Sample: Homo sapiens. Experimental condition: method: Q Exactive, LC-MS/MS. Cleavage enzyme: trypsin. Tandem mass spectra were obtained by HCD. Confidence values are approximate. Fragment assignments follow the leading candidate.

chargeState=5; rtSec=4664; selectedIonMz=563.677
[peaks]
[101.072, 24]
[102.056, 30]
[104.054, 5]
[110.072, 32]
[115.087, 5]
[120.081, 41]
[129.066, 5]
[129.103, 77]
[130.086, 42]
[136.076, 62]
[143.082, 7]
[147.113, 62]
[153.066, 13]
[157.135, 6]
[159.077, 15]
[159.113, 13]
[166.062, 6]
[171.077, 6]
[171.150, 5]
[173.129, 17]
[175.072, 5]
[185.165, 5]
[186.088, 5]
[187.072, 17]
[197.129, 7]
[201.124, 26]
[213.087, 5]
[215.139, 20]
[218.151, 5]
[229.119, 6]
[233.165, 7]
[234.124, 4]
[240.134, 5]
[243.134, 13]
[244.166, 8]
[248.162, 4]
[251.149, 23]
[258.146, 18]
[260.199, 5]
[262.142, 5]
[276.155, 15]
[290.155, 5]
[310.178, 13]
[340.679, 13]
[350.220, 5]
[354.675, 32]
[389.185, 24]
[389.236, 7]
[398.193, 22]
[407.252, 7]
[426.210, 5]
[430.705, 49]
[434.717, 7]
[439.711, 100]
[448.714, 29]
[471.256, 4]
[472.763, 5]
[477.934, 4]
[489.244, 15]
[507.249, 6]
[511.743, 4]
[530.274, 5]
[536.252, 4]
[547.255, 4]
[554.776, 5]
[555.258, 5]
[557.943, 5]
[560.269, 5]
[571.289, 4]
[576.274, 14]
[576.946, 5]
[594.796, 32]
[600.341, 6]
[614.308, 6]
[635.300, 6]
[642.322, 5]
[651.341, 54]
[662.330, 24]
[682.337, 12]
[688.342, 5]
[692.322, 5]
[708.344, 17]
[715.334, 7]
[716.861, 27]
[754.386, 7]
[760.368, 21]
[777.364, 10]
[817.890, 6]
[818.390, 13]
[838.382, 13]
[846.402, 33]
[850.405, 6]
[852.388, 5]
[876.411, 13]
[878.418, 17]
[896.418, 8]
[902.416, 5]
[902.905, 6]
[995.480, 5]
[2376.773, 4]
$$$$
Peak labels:
m/z 147.113: y1+
m/z 276.155: y2+
m/z 389.236: y3+
m/z 472.763: y8++
m/z 530.274: y9++
m/z 594.796: y10++
m/z 651.341: y11++
m/z 716.861: y12++
m/z 760.368: y13++
m/z 507.249: y13+++
m/z 817.890: y14++
m/z 846.402: y15++
m/z 407.252: b3+
m/z 290.155: b5++
m/z 708.344: b6+
m/z 354.675: b6++
m/z 398.193: b7++
m/z 896.418: b8+
m/z 448.714: b8++
m/z 995.480: b9+
m/z 129.103: y1-H2O+
m/z 130.086: y1-NH3+
m/z 258.146: y2-H2O+
m/z 777.364: b7-H2O+
m/z 389.185: b7-H2O++
m/z 439.711: b8-H2O++
m/z 489.244: b9-H2O++
m/z 560.269: parent-NH3^5
m/z 159.077: int GE-CO
m/z 173.129: int TV-CO
m/z 186.088: int QG
m/z 187.072: int GE
m/z 201.124: int TV
m/z 215.139: int LE-CO
m/z 243.134: int LE
m/z 251.149: int LH
m/z 101.072: imm. Q
m/z 102.056: imm. E
m/z 104.054: imm. M
m/z 110.072: imm. H
Proposed sequence: RLHDGESTVQGN[Deamidated]SMLEDRPTSNLEK
Confidence in the match: 95%
Formula: C114H188N36O45S
Calculated mass: 2813.3250 Da
Measured neutral mass: 2813.349 Da
Residues whose order the peaks leave open: R1-H3, D4-G5, R18-N22